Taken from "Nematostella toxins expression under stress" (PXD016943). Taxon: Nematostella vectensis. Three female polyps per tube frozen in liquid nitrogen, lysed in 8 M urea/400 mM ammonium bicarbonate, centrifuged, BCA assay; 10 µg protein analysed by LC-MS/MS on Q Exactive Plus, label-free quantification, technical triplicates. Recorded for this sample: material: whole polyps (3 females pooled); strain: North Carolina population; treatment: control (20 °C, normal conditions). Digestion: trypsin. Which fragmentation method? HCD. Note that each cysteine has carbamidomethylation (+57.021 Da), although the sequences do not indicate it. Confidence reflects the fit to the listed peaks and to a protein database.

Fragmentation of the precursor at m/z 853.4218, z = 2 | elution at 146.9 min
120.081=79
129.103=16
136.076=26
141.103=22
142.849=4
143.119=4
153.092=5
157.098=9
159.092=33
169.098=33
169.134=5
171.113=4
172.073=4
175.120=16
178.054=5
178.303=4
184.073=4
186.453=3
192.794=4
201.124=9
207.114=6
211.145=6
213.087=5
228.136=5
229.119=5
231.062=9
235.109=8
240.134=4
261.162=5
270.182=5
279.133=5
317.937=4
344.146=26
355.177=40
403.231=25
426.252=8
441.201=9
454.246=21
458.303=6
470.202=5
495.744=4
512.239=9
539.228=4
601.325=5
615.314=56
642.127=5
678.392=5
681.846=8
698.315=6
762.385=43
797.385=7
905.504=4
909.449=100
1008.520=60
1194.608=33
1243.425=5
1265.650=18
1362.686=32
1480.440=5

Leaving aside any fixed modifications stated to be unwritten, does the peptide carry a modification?
No modification to report.

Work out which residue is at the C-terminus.
Arginine (R)

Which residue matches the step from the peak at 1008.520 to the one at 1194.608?
A gap of 186.088 fits tryptophan (W), residue mass 186.079.

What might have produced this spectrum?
{"DDLPAWVFFPDVER": "high"}

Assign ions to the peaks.
120.081 = imm F | 141.103 = int PA-CO | 159.092 = imm W | 169.098 = int PA | 175.120 = y1 | 201.124 = int DL-CO | 211.145 = int LP | 213.087 = int PD | 229.119 = int DL | 231.062 = b2 | 344.146 = b3 | 355.177 = int PAW | 403.231 = y3 | 441.201 = b4 | 454.246 = int PAWV | 512.239 = b5 | 615.314 = y5 | 681.846 = y11++ | 698.315 = b6 | 762.385 = y6 | 797.385 = b7 | 909.449 = y7 | 1008.520 = y8 | 1194.608 = y9 | 1265.650 = y10 | 1362.686 = y11

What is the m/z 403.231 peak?
It is y3 at m/z 403.231: the last 3 residues (VER), charge 1+.